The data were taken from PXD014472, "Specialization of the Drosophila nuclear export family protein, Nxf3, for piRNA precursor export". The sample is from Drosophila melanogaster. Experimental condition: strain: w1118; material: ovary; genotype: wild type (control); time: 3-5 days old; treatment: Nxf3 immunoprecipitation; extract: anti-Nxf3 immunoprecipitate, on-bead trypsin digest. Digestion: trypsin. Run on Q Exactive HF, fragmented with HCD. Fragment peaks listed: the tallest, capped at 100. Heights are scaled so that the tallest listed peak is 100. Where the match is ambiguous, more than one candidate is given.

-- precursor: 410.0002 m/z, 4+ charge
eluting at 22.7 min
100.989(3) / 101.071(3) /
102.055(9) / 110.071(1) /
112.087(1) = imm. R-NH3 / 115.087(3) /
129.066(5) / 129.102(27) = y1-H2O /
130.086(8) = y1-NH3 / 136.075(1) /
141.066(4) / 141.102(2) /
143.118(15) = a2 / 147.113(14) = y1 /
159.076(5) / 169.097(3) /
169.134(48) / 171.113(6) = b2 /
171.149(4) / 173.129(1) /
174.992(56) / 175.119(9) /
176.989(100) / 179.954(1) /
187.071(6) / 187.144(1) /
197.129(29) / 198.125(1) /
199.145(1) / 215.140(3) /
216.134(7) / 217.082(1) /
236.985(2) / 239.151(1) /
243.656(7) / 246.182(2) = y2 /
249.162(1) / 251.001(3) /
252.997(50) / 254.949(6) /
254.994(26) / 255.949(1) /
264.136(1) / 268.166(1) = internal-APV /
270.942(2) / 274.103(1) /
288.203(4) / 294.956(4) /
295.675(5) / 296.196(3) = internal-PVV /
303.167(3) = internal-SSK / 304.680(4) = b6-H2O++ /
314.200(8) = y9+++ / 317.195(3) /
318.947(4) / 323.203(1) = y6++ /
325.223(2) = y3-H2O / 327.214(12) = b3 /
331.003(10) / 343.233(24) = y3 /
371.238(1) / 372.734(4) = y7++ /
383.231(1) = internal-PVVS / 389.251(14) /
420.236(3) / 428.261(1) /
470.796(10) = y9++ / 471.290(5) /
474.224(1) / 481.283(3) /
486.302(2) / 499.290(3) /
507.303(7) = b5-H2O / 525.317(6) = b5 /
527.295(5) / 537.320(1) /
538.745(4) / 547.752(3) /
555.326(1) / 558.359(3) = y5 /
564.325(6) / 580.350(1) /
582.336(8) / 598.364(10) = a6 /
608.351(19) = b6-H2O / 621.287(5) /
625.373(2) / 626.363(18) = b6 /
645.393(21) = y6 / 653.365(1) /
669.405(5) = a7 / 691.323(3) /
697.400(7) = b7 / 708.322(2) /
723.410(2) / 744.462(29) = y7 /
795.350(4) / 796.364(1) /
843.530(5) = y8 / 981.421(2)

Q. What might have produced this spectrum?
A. {"AVRPTTAPVVSSKPVK": "99%"}

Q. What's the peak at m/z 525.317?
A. Ion: b5. m/z: 525.317. Corresponds to the first 5 residues (AVRPT), charge 1+.

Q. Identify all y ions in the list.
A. y1, y2, y3, y5, y6, y7, y8 and y9.